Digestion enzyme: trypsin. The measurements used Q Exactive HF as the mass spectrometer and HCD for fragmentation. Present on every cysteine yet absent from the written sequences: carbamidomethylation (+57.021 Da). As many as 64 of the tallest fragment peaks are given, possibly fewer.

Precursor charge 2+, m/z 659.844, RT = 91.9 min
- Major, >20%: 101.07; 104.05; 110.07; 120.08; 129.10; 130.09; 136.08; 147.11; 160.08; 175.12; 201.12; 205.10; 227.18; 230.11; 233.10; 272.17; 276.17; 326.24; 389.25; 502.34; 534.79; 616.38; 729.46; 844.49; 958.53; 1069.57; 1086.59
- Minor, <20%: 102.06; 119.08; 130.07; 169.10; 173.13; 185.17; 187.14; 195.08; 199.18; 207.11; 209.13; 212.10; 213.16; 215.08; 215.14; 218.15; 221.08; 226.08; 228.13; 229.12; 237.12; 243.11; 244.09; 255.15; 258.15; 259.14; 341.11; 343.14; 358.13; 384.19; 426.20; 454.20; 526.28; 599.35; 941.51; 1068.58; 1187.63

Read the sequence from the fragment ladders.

Taking the precursor at m/z 659.844 with its charge of 2+, we get a neutral mass of 1317.673 Da.

Series: y; read from: C-terminus; start: water plus a proton (19.018):
y1 175.12: +156.10 = R
y2 276.17: +101.05 = T
y3 389.25: +113.08 = L/I
y4 502.34: +113.09 = L/I
y5 616.38: +114.04 = N
y6 729.46: +113.08 = L/I
y7 844.49: +115.03 = D
y8 958.53: +114.04 = N
y9 1086.59: +128.06 = Q
y10 1187.63: +101.04 = T
Gap from the last y ion to MH+: 131.05 = M

Match: MTQNDINILTR, calculated mass 1317.671 Da. The steps do not tell L from I, so the letters chosen there are not shown by the ladders.

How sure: 99%
Peaks accounted for: 175.12 -> y1, 276.17 -> y2, 389.25 -> y3, 502.34 -> y4, 616.38 -> y5, 729.46 -> y6, 844.49 -> y7, 958.53 -> y8, 1086.59 -> y9, 1187.63 -> y10, 233.10 -> b2, 259.14 -> y2-NH3, 599.35 -> y5-NH3, 941.51 -> y8-NH3, 1068.58 -> y9-H2O, 1069.57 -> y9-NH3, 534.79 -> y9-H2O++, 215.08 -> b2-H2O, 343.14 -> b3-H2O, 205.10 -> a2, 187.14 -> internal LT-CO, 199.18 -> internal IL-CO, 201.12 -> internal DI-CO, 212.10 -> internal TQ-H2O, 215.14 -> internal LT, 227.18 -> internal IL, 228.13 -> internal IN, 229.12 -> internal DI, 230.11 -> internal TQ, 243.11 -> internal QN, 101.07 -> immonium Q, 104.05 -> immonium M